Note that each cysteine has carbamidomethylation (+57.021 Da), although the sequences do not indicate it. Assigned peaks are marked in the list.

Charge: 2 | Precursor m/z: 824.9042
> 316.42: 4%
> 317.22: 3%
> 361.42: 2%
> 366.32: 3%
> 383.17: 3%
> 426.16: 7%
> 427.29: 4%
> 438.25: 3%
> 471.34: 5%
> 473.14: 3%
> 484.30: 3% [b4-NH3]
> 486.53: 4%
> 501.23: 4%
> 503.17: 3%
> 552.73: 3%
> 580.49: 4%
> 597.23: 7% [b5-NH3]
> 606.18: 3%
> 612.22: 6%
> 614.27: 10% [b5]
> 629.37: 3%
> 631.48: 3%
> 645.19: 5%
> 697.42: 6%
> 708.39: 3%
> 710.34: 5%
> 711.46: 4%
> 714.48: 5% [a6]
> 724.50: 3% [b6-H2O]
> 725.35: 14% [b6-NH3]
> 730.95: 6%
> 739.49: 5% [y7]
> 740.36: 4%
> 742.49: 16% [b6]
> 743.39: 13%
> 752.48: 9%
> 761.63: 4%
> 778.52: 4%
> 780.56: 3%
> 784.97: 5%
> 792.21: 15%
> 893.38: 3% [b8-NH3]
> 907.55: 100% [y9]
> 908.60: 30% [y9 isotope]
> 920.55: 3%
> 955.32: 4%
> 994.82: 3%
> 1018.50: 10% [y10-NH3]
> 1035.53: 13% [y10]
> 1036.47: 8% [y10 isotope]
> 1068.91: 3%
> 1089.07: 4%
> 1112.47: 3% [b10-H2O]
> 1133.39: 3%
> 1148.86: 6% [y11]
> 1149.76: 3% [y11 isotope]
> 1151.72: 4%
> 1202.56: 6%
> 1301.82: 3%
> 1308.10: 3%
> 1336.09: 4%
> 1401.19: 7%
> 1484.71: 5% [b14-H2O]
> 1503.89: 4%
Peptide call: GQEWLQPAGYDTGVK
Confidence in the match: very likely
Calculated mass: 1647.7893 Da
Share of listed intensity explained: 54%
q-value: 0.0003
Precursor neutral mass: 1647.794 Da
Order not shown by the fragments: G1-W4, P7-A8, G9-K15

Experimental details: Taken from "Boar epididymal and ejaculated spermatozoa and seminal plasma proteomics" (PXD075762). organism=Sus scrofa domesticus. Conditions of this sample: strain: Pietrain; material: epididymal spermatozoa; health: mature fertile; fraction: gel band 17; extract: SDS extraction, SDS-PAGE in-gel tryptic digest. The proteins underwent trypsin digestion. Instrument = LTQ Orbitrap Velos; fragmentation = CID. Low-resolution MS/MS; allow 0.5 m/z on fragment masses.